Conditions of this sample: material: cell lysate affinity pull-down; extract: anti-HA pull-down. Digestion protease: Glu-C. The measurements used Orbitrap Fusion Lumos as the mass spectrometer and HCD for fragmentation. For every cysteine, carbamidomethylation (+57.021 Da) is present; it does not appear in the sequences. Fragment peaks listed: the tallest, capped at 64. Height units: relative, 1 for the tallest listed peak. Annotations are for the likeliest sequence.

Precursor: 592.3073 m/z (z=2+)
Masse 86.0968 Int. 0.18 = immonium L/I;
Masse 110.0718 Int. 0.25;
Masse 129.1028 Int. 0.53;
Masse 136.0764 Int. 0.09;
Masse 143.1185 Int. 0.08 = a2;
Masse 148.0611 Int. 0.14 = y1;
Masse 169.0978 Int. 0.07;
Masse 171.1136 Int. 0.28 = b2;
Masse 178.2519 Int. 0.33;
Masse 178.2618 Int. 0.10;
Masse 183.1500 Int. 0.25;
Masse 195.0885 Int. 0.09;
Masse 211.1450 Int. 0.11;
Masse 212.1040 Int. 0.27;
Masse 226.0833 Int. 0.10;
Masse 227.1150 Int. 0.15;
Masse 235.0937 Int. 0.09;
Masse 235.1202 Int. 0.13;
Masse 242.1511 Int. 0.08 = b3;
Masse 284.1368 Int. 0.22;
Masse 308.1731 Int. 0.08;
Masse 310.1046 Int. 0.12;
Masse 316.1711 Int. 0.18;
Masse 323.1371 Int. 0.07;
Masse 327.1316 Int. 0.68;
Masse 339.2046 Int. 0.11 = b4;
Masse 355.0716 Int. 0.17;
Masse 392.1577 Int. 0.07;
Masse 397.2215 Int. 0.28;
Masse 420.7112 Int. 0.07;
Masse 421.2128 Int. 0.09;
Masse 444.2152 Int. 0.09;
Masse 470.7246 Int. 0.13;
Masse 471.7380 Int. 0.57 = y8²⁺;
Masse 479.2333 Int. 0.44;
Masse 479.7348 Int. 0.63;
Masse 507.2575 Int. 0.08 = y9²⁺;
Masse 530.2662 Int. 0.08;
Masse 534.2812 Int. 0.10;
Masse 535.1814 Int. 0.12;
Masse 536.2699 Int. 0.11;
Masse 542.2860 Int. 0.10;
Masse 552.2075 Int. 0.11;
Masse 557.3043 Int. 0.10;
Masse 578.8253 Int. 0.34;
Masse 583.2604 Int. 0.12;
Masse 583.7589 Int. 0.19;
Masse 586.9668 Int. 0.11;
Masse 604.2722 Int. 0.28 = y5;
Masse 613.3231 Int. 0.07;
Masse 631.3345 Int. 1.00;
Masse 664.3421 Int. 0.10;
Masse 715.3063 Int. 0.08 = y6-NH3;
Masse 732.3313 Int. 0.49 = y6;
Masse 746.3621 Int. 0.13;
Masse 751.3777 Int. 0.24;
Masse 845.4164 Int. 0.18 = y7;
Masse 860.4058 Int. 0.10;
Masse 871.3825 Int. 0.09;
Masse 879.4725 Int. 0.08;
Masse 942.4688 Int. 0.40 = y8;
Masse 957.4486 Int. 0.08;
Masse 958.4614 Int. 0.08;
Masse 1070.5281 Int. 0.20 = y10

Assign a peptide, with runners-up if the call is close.
IGAPIQGNREE (confidence 0.99)

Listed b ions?
b2, b3 and b4.

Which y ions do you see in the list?
y1, y5, y6, y7, y8, y9 and y10.